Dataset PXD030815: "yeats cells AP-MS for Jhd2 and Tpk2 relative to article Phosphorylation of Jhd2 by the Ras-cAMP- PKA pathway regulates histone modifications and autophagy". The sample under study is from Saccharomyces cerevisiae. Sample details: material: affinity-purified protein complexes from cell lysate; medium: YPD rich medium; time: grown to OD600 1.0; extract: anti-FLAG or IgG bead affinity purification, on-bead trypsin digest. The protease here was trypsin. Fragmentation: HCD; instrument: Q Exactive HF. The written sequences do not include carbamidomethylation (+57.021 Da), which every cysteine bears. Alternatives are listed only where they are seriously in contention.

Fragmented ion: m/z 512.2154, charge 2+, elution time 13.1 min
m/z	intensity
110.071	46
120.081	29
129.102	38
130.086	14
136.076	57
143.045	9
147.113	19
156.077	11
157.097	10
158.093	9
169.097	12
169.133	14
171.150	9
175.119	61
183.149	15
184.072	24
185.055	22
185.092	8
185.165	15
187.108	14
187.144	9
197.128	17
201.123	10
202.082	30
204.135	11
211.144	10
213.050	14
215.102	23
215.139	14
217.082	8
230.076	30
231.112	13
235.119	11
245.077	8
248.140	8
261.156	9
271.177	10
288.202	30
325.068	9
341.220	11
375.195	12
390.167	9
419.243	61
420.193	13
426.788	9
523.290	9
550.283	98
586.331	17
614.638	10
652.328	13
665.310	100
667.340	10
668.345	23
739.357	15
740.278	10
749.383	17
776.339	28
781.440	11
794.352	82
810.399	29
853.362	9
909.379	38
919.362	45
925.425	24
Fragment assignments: y1 +R at 175.119, y2 +I at 288.202, y3 +M at 419.243, y4 +M at 550.283, y5 +D at 665.310, y6 +E at 794.352, y7 +D at 909.379, b2 +ND at 230.076, y1-NH3 at 158.093, y2-NH3 at 271.177, y6-H2O at 776.339, b2-NH3 at 213.050, a2 at 202.082, int DE-CO at 217.082, int DE at 245.077
Suggested sequence: NDEDMMIR, probability 99%
Modified residues: none | Matched intensity: 43% | Cleavages seen: 7 of 7 | Protein's organism: Saccharomyces cerevisiae